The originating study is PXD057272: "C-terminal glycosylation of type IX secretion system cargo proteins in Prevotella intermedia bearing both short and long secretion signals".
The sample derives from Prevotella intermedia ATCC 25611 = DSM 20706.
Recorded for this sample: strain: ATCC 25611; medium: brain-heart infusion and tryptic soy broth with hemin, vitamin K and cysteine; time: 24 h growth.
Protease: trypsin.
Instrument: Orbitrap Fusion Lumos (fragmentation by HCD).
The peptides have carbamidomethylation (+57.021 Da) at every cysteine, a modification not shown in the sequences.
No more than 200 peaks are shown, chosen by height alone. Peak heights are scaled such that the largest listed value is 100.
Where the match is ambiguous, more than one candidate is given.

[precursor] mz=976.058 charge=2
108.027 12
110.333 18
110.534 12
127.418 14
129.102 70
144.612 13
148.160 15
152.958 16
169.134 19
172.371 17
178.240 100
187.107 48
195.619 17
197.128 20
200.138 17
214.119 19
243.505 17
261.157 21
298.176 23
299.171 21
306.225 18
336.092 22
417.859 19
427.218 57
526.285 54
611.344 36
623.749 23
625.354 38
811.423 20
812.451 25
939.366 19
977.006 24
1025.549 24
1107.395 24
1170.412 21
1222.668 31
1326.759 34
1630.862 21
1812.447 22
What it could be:
- VPTLDVSVVDLTVNLAKPA, probability 0.85
PTMs: none | Share of listed intensity explained: 32% | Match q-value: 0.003 | Neutral mass: 1950.101 Da | Specificity: one end was not made by the enzyme
Explained peaks: 187.107 is y2; 1326.759 is y13; 197.128 is b2; 298.176 is b3; 526.285 is b5; 625.354 is b6; 1025.549 is b10; 169.134 is a2; 299.171 is internal NLA; 427.218 is internal PTLD